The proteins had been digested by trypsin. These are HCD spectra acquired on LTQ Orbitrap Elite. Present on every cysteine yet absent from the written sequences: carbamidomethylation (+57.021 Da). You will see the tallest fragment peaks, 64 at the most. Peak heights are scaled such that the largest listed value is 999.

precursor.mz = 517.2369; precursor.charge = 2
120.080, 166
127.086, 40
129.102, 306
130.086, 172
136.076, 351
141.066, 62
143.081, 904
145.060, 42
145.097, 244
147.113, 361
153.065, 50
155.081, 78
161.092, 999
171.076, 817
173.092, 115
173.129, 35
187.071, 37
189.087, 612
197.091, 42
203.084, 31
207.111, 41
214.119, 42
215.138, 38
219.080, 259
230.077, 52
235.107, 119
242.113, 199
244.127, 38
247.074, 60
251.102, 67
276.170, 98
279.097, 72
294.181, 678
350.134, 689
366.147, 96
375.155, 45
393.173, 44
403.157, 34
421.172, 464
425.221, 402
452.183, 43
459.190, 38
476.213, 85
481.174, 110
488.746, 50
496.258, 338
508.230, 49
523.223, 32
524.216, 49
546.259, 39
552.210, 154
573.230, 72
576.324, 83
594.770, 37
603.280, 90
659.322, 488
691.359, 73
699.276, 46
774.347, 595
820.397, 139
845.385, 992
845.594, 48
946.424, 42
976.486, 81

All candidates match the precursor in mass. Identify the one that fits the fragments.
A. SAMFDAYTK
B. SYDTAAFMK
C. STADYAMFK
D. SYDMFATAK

Option C.

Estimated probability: 0.99
Peak labels:
120.080	Imm-F
129.102	y1-H2O
130.086	y1-NH3
136.076	Imm-Y
145.097	internal TA-CO
147.113	y1
155.081	internal TA-H2O
161.092	a2
171.076	b2-H2O
173.092	internal TA
187.071	internal AD
189.087	b2
203.084	internal AM
207.111	internal YA-CO
235.107	internal YA
242.113	b3-H2O
251.102	internal DY-CO
276.170	y2-H2O
279.097	internal DY
294.181	y2
350.134	internal ADY
366.147	internal YAM
375.155	b4
421.172	internal ADYA
425.221	y3
481.174	internal DYAM
496.258	y4
508.230	parent-H2O++
659.322	y5
774.347	y6
845.385	y7
946.424	y8